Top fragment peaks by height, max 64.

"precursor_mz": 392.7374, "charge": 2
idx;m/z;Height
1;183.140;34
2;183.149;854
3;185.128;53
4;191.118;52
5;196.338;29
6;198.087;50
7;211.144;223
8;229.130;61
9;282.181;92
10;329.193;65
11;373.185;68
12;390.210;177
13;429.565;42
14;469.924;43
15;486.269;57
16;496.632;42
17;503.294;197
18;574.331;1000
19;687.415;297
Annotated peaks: a_2 at 183.15 | IA internal at 185.13 | b_2 at 211.14 | y_2-NH3 at 229.13 | b_3 at 282.18 | y_4-NH3 at 373.19 | y_4 at 390.21 | y_5-NH3 at 486.27 | y_5 at 503.29 | y_6 at 574.33 | y_7 at 687.42
Call: PIAIGSAR
Confidence: high
PTMs: none; Monoisotopic mass: 783.4603 Da; Precursor mass error: -0.1 ppm; Explained intensity: 90%; Bonds covered: 4 of 7; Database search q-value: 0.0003; From protein: Sulfide-quinone reductase, putative (CT0876, Q8KE17); Residues: 158-165; Protein's organism: Chlorobaculum tepidum; Residues the ladder does not order: G5-R8

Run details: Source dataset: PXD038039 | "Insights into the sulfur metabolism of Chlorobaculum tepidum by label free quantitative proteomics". The sample derives from Chlorobaculum tepidum TLS. Experimental condition: material: whole cell lysate; time: 40 hours post incubation. Peptides were produced with trypsin as the protease. Dissociation method: HCD.